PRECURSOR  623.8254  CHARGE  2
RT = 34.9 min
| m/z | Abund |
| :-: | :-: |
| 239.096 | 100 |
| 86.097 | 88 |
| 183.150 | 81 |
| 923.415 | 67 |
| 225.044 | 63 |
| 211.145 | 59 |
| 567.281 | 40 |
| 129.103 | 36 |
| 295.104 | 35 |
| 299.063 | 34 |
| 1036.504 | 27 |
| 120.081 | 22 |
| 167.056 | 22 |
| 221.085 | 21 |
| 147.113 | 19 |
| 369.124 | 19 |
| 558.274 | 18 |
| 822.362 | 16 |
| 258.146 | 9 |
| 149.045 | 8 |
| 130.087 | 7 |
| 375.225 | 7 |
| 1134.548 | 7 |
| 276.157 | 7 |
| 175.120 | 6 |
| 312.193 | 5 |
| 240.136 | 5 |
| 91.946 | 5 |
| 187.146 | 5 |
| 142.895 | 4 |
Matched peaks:
| m/z | ion |
|---|---|
| 147.11 | y1 +K |
| 276.16 | y2 +E |
| 375.23 | y3 +V |
| 822.36 | y7 |
| 923.42 | y8 +T |
| 1036.50 | y9 +L |
| 567.28 | y10²⁺ +P |
| 211.15 | b2 +IP |
| 129.10 | y1-H2O |
| 130.09 | y1-NH3 |
| 258.15 | y2-H2O |
| 558.27 | y10-H2O²⁺ |
| 183.15 | a2 |
| 312.19 | int. PLT |
| 86.10 | Imm-L/I |
What it could be:
#1 IPLTSNDMVEK (99%)
Elemental formula: C53H91N13O19S
Monoisotopic mass: 1245.6275 Da
Precursor error: +7.0 ppm
Share of listed intensity explained: 58%
Bond coverage: 7 of 10
From protein: Large ribosomal subunit protein uL30 (rpl7, P11874)
Taxon: Dictyostelium discoideum
Order taken from the database: S5-M8

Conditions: Sample: Dictyostelium discoideum. Cleavage enzyme: trypsin. Mass spectrometer Q Exactive, fragmentation HCD.